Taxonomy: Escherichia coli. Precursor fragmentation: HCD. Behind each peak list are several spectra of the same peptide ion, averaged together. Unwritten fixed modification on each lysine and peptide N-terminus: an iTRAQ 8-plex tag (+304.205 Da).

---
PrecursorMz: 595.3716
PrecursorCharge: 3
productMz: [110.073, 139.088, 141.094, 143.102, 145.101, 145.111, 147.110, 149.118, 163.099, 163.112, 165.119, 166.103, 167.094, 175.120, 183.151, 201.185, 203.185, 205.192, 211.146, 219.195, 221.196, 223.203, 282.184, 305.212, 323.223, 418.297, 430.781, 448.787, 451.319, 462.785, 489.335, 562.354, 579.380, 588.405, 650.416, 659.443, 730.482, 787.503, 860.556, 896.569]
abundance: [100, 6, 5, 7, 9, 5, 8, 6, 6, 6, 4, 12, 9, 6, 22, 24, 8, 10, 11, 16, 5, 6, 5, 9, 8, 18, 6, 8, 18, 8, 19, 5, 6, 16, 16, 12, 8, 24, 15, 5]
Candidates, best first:
  LAVAAGHPLAQK (confidence 99%)
Elemental formula: C67[13C]14H138N22[15N]2O20
Explained intensity: 64%
Protein's organism: Escherichia coli
Order not fixed by the main ion series: P8-L9
Annotation: 451.319 is y(1) | 579.380 is y(2) | 650.416 is y(3) | 860.556 is y(5) | 430.781 is y(5)^2 | 418.297 is b(1) | 489.335 is b(2) | 588.405 is b(3) | 659.443 is b(4) | 730.482 is b(5) | 787.503 is b(6) | 462.785 is b(7)^2 | 562.354 is y(2)-NH3 | 183.151 is int PL-CO | 211.146 is int PL | 282.184 is int PLA | 110.073 is imm(H) | 305.212 is whole tag